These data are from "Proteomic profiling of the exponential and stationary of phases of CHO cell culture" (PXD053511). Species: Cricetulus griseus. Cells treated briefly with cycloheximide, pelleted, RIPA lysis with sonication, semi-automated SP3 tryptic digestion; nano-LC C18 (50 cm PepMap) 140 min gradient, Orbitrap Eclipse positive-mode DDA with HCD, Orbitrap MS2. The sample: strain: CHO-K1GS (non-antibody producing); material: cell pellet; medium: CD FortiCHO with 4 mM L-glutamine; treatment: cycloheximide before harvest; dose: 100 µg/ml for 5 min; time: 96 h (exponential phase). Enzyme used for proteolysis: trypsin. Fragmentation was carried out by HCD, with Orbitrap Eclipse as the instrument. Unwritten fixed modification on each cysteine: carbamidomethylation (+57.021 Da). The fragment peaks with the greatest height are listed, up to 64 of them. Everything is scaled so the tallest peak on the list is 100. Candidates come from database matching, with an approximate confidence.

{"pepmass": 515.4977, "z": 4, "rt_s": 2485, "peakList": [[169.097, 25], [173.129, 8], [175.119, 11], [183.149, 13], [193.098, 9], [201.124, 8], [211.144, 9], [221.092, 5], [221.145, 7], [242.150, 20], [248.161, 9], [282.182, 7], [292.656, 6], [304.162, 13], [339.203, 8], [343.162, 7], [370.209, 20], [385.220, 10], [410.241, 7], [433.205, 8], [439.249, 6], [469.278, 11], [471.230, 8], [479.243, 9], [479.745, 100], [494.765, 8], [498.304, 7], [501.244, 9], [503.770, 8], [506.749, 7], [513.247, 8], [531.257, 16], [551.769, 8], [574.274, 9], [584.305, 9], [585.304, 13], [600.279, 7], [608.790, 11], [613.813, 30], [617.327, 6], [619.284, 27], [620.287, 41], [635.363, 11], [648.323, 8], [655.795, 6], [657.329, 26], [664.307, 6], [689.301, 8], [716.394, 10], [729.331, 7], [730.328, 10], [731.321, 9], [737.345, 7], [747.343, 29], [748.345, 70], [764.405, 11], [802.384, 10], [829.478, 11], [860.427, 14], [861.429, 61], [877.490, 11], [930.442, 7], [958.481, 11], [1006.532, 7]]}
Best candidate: KWESPSQNTAQLDHFDR (very strong)
PTMs: none
Theoretical neutral mass: 2057.9555 Da
Precursor error: +3.0 ppm
Matched intensity: 17%
Bonds covered: 9 of 16
Neutral mass: 2057.962 Da
Order not fixed by the main ion series: K1-S4, P5-Q7, H14-D16
What each peak is:
175.12 → y1
501.24 → y8++
513.25 → b4-H2O
531.26 → b4
551.77 → y9++
574.27 → y4
600.28 → y10-NH3++
608.79 → y10++
620.29 → b11-H2O++
664.31 → y11-NH3++
689.30 → y5
802.38 → y6
930.44 → y7
Probable second peptide in the scan: IQQVDCSGYELEHLHTK/4 at m/z 515.00, with b2 242.15, y2 248.16, b3 370.21, y3 385.22, b4 469.28, y4 498.30, b5 584.31, y5 635.36, y6 764.41, y7 877.49, y8 1006.53